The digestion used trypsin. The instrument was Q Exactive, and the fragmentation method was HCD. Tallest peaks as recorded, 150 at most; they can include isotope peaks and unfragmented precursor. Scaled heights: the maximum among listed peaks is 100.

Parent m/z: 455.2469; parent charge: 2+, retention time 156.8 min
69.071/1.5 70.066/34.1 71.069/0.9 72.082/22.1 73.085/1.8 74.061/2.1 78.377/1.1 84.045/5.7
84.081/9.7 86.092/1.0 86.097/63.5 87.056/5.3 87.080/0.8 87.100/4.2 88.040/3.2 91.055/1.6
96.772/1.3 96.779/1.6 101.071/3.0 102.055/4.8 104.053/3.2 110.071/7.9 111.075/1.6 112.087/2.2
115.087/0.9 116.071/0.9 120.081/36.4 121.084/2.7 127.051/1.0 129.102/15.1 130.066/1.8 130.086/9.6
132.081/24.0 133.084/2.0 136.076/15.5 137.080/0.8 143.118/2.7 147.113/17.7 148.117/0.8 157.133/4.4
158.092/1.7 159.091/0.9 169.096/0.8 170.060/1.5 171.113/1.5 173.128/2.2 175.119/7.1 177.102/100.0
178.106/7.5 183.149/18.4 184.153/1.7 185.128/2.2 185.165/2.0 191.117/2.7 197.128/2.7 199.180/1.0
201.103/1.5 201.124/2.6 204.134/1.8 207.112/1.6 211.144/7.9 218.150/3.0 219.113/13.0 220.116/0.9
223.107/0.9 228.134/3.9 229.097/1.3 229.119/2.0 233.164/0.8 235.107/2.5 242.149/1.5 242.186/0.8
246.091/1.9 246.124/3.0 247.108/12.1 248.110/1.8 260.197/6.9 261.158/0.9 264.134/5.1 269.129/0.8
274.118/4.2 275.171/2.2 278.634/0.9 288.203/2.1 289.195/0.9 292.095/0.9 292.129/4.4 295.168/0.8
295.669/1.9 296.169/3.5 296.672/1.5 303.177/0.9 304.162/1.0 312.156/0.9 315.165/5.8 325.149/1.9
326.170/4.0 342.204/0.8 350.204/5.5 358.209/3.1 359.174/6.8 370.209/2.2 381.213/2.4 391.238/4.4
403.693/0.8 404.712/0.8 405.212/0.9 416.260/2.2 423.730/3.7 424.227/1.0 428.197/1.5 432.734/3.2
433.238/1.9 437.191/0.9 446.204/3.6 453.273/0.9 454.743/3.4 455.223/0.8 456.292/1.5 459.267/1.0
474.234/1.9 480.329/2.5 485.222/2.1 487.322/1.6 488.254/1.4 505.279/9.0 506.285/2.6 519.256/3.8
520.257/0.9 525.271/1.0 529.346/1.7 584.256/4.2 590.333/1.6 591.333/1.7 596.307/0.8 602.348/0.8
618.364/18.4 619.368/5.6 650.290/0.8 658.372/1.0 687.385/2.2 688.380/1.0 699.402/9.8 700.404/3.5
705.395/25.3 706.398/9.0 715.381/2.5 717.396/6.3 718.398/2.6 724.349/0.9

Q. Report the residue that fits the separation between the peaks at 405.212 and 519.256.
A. The spacing of 114.044 matches asparagine (N), whose residue mass is 114.043.

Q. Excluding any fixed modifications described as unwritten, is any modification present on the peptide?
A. Reportable modification: yes; carbamidomethylation on the N-terminus.

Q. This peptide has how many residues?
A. Number of residues: 7.

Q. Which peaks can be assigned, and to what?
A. 147.113: y1; 260.197: y2; 391.238: y3; 505.279: y4; 618.364: y5; 705.395: y6; 292.129: b2; 405.212: b3; 519.256: b4; 650.290: b5; 129.102: y1-H2O; 130.086: y1-NH3; 242.186: y2-H2O; 488.254: y4-NH3; 687.385: y6-H2O; 274.118: b2-H2O; 177.102: a1; 264.134: a2; 173.128: int(SL-CO); 201.124: int(SL); 228.134: int(LN); 246.091: int(NM); 315.165: int(SLN); 359.174: int(LNM); 446.204: int(SLNM); 84.081: imm(K-NH3); 86.097: imm(L/I); 87.056: imm(N); 104.053: imm(M); 120.081: imm(F); 87.100: imm(L/I) iso1; 121.084: imm(F) iso1; 148.117: y1 iso1; 178.106: a1 iso1; 506.285: y4 iso1; 520.257: b4 iso1; 619.368: y5 iso1; 706.398: y6 iso1

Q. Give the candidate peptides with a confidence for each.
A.
  (cam)-FSLNMLK | 85%

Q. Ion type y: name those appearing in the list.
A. y1, y2, y3, y4, y5 and y6.

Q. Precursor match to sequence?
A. Against the calculated m/z of 455.2468, the error is +0.3 ppm.

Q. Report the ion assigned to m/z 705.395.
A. m/z 705.395 is assigned as y6, that is, the last 6 residues (SLNMLK), charge 1+.

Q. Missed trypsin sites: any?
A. No, none.